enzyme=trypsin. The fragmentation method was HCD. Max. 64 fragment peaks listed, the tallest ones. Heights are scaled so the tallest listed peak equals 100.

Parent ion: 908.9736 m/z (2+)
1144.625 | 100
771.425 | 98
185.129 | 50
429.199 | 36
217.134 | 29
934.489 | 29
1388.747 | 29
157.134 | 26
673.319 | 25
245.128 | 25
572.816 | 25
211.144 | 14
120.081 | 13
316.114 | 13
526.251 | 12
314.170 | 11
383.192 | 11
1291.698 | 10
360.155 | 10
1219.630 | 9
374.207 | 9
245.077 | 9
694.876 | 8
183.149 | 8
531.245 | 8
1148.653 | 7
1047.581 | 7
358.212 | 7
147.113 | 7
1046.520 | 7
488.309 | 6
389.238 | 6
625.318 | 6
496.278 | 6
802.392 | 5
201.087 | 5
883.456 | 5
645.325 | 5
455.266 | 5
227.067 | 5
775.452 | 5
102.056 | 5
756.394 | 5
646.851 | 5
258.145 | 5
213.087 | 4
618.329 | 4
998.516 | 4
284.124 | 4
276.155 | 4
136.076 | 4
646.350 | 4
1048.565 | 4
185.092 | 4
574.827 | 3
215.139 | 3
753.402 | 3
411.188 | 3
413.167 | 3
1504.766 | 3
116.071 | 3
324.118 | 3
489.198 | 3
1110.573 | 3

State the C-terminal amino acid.
Lysine (K)

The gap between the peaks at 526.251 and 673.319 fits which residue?
Between the peaks lies a gap of 147.068, matching phenylalanine (F), for which the residue mass is 147.068.

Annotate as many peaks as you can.
1144.625,y10
771.425,y7
185.129,b2
429.199,b4
217.134,PF-CO internal
934.489,y8
1388.747,y12
157.134,a2
673.319,b6
245.128,PF internal
572.816,y10(2+)
211.144,PL internal
120.081,F immonium
316.114,AQ[+0.9840]D internal
526.251,b5
314.170,b3
383.192,PGEV internal
1291.698,y11
360.155,DPF internal
374.207,PLY internal
245.077,Q[+0.9840]D internal
694.876,y12(2+)
183.149,PL-CO internal
1047.581,y9
358.212,FPL internal
147.113,y1
1046.520,b9
488.309,y4
389.238,y3
625.318,PGEVLE internal
496.278,PGEVL internal
201.087,AQ[+0.9840] internal
883.456,b8
645.325,a6
455.266,PFPL internal
102.056,E immonium
646.851,y11(2+) iso1
258.145,y2-H2O
213.087,DP internal
618.329,PFPLY internal
284.124,PGE internal
276.155,y2
136.076,Y immonium
646.350,y11(2+)
185.092,DP-CO internal
411.188,b4-H2O
413.167,AQ[+0.9840]DP internal
489.198,Q[+0.9840]DPF internal

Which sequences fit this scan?
LAQ[+0.9840]DPFPLYPGEVLEK [0.99]

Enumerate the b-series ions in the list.
b2, b3, b4, b5, b6, b8 and b9.

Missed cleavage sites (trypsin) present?
None.